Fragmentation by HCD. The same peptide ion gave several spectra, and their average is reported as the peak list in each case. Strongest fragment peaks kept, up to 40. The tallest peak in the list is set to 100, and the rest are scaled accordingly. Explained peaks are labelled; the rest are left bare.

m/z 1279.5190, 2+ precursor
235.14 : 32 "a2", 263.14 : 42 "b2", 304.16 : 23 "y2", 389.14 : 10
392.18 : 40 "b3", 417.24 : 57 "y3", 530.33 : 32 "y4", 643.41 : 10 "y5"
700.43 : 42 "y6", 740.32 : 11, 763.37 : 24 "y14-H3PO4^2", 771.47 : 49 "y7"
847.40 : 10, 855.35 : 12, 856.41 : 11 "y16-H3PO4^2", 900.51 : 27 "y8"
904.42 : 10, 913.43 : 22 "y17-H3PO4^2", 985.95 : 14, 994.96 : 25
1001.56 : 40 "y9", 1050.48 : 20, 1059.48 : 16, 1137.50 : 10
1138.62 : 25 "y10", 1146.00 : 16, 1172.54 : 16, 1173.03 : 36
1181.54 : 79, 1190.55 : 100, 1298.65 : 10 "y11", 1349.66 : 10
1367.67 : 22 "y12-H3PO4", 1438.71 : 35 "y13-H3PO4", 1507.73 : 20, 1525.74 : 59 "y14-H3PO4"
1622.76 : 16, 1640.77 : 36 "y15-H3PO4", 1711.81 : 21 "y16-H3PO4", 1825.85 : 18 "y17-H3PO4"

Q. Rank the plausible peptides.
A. {"VYEY[Phospho]NADSAS[Phospho]C[Carbamidomethyl]HTEAGLILER": 0.85, "VY[Phospho]EYNADSAS[Phospho]C[Carbamidomethyl]HTEAGLILER": 0.10}
These differ only in where the modification sits.

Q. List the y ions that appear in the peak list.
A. y2, y3, y4, y5, y6, y7, y8, y9, y10 and y11.